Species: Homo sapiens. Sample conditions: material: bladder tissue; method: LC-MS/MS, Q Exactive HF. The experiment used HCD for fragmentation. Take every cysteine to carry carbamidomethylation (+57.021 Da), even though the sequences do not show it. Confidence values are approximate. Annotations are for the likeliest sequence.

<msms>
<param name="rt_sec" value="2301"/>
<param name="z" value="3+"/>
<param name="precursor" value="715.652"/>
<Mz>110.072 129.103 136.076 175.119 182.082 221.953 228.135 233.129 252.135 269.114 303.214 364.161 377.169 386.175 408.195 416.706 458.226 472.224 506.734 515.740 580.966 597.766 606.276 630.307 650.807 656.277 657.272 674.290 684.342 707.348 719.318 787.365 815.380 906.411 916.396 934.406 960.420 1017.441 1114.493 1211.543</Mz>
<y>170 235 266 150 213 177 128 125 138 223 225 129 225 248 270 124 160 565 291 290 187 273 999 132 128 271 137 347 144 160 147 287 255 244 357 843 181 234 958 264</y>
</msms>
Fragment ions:
182.082  y1 +Y
269.114  y2 +S
719.318  y6
960.420  y9 +PSG
1017.441  y10 +G
1114.493  y11 +P
1211.543  y12 +P
606.276  y12++
674.290  b6
386.175  b7++ +P
934.406  b8 +Y
597.766  y12-NH3++
656.277  b6-H2O
377.169  b7-H2O++
916.396  b8-H2O
906.411  a8
252.135  PPG internal
110.072  immonium H
136.076  immonium Y
Top candidate: QSHYGTPYPPGPSGHGQQSY [0.99]
Molecular formula: C95H129N27O31
Monoisotopic mass: 2143.9348 Da
Matched intensity: 61%
Backbone bonds with an ion: 9 of 19
From protein: CREB-regulated transcription coactivator 2 (CRTC2, Q53ET0)
Residues: 528-547
Protein's organism: Homo sapiens
Neutral mass: 2143.934 Da
Residues whose order the peaks leave open: Q1-T6, P12-G14, H15-Q18